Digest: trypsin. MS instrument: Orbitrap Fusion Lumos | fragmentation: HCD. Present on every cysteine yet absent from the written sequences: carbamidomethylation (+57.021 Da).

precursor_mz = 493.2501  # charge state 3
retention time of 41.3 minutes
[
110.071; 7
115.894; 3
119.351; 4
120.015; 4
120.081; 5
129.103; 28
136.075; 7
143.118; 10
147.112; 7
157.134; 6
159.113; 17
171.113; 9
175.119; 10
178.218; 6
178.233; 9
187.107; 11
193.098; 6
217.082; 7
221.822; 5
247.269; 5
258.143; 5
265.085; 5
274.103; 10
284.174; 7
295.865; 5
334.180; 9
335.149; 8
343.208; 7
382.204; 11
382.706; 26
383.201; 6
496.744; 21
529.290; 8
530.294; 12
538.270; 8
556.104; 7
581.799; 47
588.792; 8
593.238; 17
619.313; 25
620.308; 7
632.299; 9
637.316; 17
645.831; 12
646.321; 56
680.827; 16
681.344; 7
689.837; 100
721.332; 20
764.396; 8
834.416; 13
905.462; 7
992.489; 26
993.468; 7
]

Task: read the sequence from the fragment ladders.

Taking the precursor at m/z 493.2501 with its charge of 3+, we get a neutral mass of 1476.728 Da.

In the y series, reading runs from the C-terminus and begins at water plus a proton (19.018):
y1 175.119: +156.101 = R
y2 335.149: +160.030 = C(+57.02)
y4 593.238: +258.089 = possibly E + E
y5 721.332: +128.094 = K
y6 834.416: +113.084 = L/I
y7 905.462: +71.046 = A
y8 992.489: +87.027 = S
The gap from the last y ion to the whole peptide (MH+) is 485.25, which corresponds to a gap of unknown composition

Reading, N- to C-terminus: (485.25 Da)SALK(258.089 Da)CR (unresolved stretches are given as masses). Mass does not tell L from I, so L stands for either.

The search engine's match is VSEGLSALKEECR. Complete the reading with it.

485.25 = VSEGL (calculated 485.249)
258.089 = EE (calculated 258.085)
Its calculated mass is 1476.724 Da, and the precursor gives 1476.728.

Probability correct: 99%
Assigned peaks: internal-GL-CO = 143.118, a2 = 159.113, internal-GL = 171.113, y1 = 175.119, b2 = 187.107, internal-SE = 217.082, internal-SEG = 274.103, y2 = 335.149, y8^2+ = 496.744, y10^2+ = 581.799, y4 = 593.238, y11-H2O^2+ = 637.316, y11^2+ = 646.321, y12-H2O^2+ = 680.827, y12^2+ = 689.837, y5 = 721.332, y6 = 834.416, y7 = 905.462, y8 = 992.489